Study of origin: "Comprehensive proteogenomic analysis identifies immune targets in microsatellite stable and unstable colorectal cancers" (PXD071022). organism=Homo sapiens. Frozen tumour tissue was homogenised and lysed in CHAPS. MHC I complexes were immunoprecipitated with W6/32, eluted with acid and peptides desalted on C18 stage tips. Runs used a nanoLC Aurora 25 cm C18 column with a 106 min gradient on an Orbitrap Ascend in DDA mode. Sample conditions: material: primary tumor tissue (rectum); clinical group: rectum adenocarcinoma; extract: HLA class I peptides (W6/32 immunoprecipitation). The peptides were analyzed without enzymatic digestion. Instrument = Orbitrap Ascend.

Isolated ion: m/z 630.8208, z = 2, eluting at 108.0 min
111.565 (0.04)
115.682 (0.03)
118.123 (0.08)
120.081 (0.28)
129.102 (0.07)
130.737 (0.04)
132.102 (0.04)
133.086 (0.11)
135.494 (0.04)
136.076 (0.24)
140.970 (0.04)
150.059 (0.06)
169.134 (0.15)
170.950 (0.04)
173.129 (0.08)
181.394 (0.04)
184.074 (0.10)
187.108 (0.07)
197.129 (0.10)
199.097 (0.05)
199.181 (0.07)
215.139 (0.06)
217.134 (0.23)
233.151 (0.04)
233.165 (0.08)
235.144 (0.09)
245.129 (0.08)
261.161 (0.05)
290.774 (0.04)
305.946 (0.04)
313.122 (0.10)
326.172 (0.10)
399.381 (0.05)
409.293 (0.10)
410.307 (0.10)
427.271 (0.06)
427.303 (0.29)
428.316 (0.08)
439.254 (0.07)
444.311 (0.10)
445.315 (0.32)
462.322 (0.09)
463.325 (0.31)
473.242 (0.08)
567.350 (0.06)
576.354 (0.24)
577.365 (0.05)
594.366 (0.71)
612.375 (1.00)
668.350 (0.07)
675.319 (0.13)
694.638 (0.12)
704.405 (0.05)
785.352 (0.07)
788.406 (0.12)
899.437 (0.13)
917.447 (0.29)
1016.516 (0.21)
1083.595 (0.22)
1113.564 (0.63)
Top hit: FPVEIKSFYM
Confidence: 99%
Formula: C62H89N11O15S | Precursor mass error: +0.8 ppm | Share of listed intensity explained: 33% | Bond coverage: 7 of 9 | Protein match: Asparagine--tRNA ligase, cytoplasmic (NARS1, O43776) | Location: 440-449 | Residues whose order the peaks leave open: K6-F8
Matched peaks: y1 = 150.059, y2 = 313.122, y5 = 675.319, y6 = 788.406, y7 = 917.447, y8 = 1016.516, y9 = 1113.564, b2 = 245.129, b4 = 473.242, y7-18 = 899.437, a2 = 217.134, int(PVE) = 326.172, int(PVEI) = 439.254, int(PVEIK) = 567.350, Imm-F = 120.081, Imm-Y = 136.076